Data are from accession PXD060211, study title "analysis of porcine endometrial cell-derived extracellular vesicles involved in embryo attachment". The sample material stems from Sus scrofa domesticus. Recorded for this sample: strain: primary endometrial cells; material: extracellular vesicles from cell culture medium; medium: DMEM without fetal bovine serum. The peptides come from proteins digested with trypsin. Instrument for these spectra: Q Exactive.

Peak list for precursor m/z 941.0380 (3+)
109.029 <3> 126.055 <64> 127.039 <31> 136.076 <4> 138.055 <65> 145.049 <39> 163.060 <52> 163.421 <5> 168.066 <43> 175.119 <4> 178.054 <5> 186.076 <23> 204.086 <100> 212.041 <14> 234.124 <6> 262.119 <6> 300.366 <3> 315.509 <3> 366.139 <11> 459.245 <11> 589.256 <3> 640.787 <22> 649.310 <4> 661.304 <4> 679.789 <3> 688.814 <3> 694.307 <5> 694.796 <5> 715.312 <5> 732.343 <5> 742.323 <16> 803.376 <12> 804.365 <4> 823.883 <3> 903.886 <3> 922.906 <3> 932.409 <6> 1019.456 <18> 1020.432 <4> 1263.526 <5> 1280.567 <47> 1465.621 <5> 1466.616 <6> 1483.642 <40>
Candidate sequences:
#1 N(+1540.53)FSEAASDFHR (confidence 0.90)
Mass error: +1.9 ppm; Explained intensity: 61%; Cleavages seen: 7 of 10; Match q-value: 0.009; Residues whose order the peaks leave open: N1-F2, S7-D8, F9-H10
Fragment ions: 204.09 is HexNAc; 138.06 is HexNAc fragment; 1280.57 is Y0+; 168.07 is HexNAc-2H2O; 1483.64 is Y1+; 186.08 is HexNAc-H2O; 640.79 is Y0++; 1019.46 is y9+; 742.32 is Y1++; 803.38 is y7+; 459.25 is y3+; 366.14 is HexHexNAc; 262.12 is b2+; 234.12 is a2+; 932.41 is y8+; 715.31 is y6-NH3+; 732.34 is y6+; 175.12 is y1+; 661.30 is y5+